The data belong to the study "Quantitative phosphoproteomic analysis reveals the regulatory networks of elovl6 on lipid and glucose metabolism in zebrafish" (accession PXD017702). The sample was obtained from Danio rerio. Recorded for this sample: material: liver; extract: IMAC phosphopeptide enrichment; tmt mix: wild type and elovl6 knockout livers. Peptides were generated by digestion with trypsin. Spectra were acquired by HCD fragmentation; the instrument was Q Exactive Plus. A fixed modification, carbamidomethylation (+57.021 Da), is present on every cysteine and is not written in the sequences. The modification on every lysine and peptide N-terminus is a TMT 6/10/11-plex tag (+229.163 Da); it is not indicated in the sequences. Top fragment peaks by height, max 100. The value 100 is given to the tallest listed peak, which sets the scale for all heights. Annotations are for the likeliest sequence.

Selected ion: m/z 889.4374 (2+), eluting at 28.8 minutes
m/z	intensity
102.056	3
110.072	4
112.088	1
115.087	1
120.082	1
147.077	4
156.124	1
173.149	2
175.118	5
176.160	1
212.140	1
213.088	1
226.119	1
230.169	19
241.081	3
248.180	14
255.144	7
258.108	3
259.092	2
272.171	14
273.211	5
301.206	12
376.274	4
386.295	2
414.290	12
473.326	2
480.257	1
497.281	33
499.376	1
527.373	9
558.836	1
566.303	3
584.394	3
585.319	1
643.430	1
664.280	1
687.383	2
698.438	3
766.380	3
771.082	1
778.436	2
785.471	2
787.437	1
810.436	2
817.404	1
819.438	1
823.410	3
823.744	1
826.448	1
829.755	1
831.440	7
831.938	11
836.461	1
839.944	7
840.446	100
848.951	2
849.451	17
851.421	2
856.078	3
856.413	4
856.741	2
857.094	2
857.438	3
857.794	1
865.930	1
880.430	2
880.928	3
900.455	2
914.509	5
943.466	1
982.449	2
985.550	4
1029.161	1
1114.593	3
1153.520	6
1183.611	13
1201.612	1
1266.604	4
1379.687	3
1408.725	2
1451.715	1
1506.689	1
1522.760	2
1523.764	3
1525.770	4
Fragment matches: {"175.12": "y1 +R", "272.17": "y2 +P", "497.28": "y4 +PQ", "664.28": "y5 +S(ph)", "301.21": "b1 +A", "414.29": "b2 +L", "527.37": "b3 +L", "584.39": "b4 +G", "698.44": "b5 +N", "785.47": "b6 +S", "914.51": "b7 +E", "985.55": "b8 +A", "1114.59": "b9 +E", "1506.69": "b12 +S(ph)PQ", "255.14": "y2-NH3", "480.26": "y4-NH3", "566.30": "y5-H3PO4", "766.38": "y7-H3PO4", "982.45": "y9-H3PO4", "1153.52": "y11-H3PO4", "1266.60": "y12-H3PO4", "1379.69": "y13-H3PO4", "1183.61": "b10-H3PO4", "1408.73": "b12-H3PO4", "273.21": "a1", "386.30": "a2", "499.38": "a3", "840.45": "precursor-H3PO4++", "880.43": "precursor-H2O++", "880.93": "precursor-NH3++", "226.12": "int(PQ)", "102.06": "imm(E)", "112.09": "imm(R-NH3)", "230.17": "tag ion"}
Proposed sequence: ALLGNSEAES(ph)PQPR (confident)
Mods: phosphorylation on S10 | Chemical formula: C69[13C]4H122N20[15N]O28P | Error: -0.4 ppm | Share of listed intensity explained: 67% | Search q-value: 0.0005 | From protein: Dedicator of cytokinesis protein 9 isoform X1 (zmp:0000001200, A0AC58GFE9) | Position in protein: 418-431 | Protein's organism: Danio rerio | Precursor neutral mass: 1776.860 Da | Residues the ladder does not order: P11-Q12